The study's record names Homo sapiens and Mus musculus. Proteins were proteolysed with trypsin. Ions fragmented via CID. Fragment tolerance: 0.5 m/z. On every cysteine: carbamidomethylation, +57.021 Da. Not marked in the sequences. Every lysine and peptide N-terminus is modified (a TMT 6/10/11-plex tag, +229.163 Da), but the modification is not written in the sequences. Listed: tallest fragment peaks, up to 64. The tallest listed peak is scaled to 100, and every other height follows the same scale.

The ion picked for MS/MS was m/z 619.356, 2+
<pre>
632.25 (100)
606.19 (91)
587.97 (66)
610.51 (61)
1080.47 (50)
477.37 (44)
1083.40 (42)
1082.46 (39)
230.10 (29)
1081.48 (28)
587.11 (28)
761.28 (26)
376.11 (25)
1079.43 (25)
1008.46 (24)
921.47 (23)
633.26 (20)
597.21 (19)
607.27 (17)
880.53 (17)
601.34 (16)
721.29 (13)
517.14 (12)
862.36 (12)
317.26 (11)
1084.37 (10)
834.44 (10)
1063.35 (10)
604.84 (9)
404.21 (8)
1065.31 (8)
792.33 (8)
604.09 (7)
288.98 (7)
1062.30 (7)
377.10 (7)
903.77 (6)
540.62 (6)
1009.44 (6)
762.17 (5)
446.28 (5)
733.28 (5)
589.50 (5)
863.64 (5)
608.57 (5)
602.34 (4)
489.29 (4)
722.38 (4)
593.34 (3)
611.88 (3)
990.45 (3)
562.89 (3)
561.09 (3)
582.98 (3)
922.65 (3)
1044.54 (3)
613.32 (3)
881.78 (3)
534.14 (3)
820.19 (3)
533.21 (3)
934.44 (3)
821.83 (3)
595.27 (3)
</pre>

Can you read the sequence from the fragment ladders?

The precursor's neutral mass is 1236.697 Da, given m/z 619.356 and charge 2+.

y series, reading in from the C-terminus, initial value water plus a proton (19.018):
y2 477.37: +458.35 = maybe K(+229.16) + T; order not shown
y3 606.19: +128.82 = E
y4 721.29: +115.10 = D
y5 834.44: +113.15 = L/I
y6 921.47: +87.03 = S
Delta mass, final y ion to intact peptide (MH+): 316.23 = S with the terminal +229.16

b ladder, read from the N-terminal end, beginning with a proton (1.007):
b1 317.26: +316.25 = S with the terminal +229.16
b2 404.21: +86.95 = S
b3 517.14: +112.93 = L/I
b4 632.25: +115.11 = D
b5 761.28: +129.03 = E
b6 862.36: +101.08 = T
The last b ion falls 357.33 short of MH+ minus water, which corresponds to K(+229.16)

Match: SSLDETK, calculated mass 1236.697 Da. Telling L from I takes more than these masses.

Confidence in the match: 0.99
Interpreted peaks: 288.98 a1, 317.26 b1, 376.11 y1 or a2, 404.21 b2, 477.37 y2, 489.29 a3, 517.14 b3, 606.19 y3, 607.27 y3 M+1, 610.51 precursor-H2O^2+, 632.25 b4, 633.26 b4 M+1, 721.29 y4, 722.38 y4 M+1, 733.28 a5, 761.28 b5, 762.17 b5 M+1, 834.44 y5, 862.36 b6, 921.47 y6, 922.65 y6 M+1